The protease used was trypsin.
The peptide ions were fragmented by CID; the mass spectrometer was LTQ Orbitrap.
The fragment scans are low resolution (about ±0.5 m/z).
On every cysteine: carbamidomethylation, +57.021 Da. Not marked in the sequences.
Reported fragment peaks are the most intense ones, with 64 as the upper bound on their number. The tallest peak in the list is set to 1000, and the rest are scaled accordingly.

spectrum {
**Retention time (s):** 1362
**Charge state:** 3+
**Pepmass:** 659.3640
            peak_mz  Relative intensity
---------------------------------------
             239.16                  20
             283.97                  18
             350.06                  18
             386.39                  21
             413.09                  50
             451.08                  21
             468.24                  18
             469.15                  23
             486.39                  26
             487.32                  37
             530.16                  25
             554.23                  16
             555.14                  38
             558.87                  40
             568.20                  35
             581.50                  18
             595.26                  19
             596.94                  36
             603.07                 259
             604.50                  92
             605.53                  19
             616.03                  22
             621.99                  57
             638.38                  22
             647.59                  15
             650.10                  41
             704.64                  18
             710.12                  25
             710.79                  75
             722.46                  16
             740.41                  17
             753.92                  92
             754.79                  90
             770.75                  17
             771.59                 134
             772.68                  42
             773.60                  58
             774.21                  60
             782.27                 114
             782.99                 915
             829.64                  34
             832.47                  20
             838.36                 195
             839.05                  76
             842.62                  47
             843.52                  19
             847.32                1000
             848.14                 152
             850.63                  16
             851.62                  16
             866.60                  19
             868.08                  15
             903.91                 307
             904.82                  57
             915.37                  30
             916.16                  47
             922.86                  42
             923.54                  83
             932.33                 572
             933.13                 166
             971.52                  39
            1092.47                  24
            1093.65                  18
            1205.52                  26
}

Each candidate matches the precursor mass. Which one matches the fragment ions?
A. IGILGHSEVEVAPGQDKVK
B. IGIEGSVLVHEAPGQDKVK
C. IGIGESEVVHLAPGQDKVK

Choice B, IGIEGSVLVHEAPGQDKVK.

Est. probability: 99%
Fragment assignments: 847.32 = y16 2+; 932.33 = y18 2+; 903.91 = y17 2+; 603.07 = y17 3+; 838.36 = y16-H2O 2+ or y16-NH3 2+; 771.59 = y7; 782.27 = y15 2+; 604.50 = y11 2+; 753.92 = y14 2+; 710.79 = y13 2+; 773.60 = y15-H2O 2+; 842.62 = y8; 772.68 = y7 isotope; 971.52 = y9; 555.14 = y10 2+; 568.20 = b11 2+; 486.39 = y9 2+; 638.38 = b7-H2O; 386.39 = y7 2+; 843.52 = y8 isotope